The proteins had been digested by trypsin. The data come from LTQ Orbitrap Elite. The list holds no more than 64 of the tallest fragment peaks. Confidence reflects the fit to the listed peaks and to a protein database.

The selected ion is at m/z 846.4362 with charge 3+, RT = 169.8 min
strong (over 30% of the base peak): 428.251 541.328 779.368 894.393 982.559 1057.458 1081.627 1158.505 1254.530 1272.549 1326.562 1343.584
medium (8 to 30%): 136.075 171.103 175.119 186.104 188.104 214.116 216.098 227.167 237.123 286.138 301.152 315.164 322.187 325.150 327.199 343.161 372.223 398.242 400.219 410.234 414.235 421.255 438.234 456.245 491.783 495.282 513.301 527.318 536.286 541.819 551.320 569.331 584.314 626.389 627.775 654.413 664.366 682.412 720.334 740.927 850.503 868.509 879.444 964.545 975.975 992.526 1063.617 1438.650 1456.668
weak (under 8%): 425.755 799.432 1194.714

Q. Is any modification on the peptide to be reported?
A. Yes, the peptide carries deamidation on N3.

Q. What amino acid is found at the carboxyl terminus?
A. Arginine, written R.

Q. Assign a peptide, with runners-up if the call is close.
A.
  LGN(deam)GLLLSVNVLANTYDNEDVFR (0.95)

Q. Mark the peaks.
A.
- 136.075: Imm-Y
- 175.119: y1
- 188.104: internal-NT-CO
- 216.098: internal-NT
- 286.138: b3
- 301.152: internal-SVN
- 315.164: a4
- 322.187: y2
- 325.150: b4-H2O
- 343.161: b4
- 398.242: internal-NVLA
- 400.219: internal-SVNV
- 414.235: internal-LSVN
- 421.255: y3
- 428.251: a5
- 438.234: b5-H2O
- 456.245: b5
- 536.286: y4
- 551.320: b6-H2O
- 569.331: b6
- 627.775: y10-H2O^2
- 654.413: a7
- 682.412: b7
- 779.368: y6
- 850.503: b9-H2O
- 868.509: b9
- 894.393: y7
- 964.545: b10-H2O
- 975.975: y17-H2O^2
- 982.559: b10
- 1057.458: y8
- 1063.617: b11-H2O
- 1081.627: b11
- 1158.505: y9
- 1194.714: b12
- 1254.530: y10-H2O
- 1272.549: y10
- 1326.562: y11-NH3
- 1343.584: y11
- 1438.650: y12-H2O
- 1456.668: y12

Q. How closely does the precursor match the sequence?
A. The theoretical value, m/z 846.4343, yields a relative error of +2.3 ppm.

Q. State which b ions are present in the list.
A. b3, b4, b5, b6, b7, b9, b10, b11 and b12.

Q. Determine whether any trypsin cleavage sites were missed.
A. None were missed.

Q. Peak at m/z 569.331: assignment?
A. mz=569.331; ion=b6; description=the first 6 residues (LGNGLL), charge 1+